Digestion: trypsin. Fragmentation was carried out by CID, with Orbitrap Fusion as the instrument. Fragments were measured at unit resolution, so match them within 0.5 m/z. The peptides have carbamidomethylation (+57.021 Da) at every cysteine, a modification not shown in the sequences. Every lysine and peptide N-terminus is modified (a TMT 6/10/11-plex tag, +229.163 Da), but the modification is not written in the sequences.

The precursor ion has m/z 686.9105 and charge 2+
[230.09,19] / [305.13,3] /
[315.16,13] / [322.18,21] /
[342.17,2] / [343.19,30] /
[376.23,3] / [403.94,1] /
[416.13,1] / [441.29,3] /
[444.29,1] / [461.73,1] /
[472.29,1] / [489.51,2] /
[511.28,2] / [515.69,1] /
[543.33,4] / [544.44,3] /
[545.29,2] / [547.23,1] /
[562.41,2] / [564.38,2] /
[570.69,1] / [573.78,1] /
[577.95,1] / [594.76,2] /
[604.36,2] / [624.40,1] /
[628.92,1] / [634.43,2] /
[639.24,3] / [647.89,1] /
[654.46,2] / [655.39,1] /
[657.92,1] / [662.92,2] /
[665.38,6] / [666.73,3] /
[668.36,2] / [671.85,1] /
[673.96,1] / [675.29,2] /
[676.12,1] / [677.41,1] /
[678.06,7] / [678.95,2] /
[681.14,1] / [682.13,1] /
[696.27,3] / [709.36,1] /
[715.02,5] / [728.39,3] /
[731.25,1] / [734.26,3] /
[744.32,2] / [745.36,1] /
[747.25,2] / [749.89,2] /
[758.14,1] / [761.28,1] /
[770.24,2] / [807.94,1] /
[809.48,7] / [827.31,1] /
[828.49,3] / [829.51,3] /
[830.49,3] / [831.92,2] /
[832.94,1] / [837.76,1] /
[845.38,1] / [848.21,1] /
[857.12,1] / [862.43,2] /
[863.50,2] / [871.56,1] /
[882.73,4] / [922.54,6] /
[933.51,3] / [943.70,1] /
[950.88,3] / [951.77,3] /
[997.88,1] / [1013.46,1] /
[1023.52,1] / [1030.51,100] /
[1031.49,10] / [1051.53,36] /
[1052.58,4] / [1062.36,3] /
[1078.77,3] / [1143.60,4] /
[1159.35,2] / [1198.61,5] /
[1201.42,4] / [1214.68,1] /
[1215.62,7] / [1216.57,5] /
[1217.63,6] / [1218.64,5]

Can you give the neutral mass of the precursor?
Mass (neutral) 1371.806 Da, computed as (m/z − 1.00728) × 2.

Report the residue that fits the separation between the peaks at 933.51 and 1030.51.
The step is 97.00; proline (P) has residue mass 97.05 and matches it.

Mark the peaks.
* 322.18 = y2 +FR
* 734.26 = y6
* 862.43 = y7 +Q
* 933.51 = y8 +A
* 1030.51 = y9 +P
* 343.19 = b1 +L
* 639.24 = b4 +PAQ
* 696.27 = b5 +G
* 809.48 = b6 +L
* 922.54 = b7 +I
* 1051.53 = b8 +E
* 1198.61 = b9 +F
* 305.13 = y2-NH3
* 315.16 = a1
* 1031.49 = y9 isotope
* 1052.58 = b8 isotope

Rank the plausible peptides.
1. LPAQGLIEFR (very high)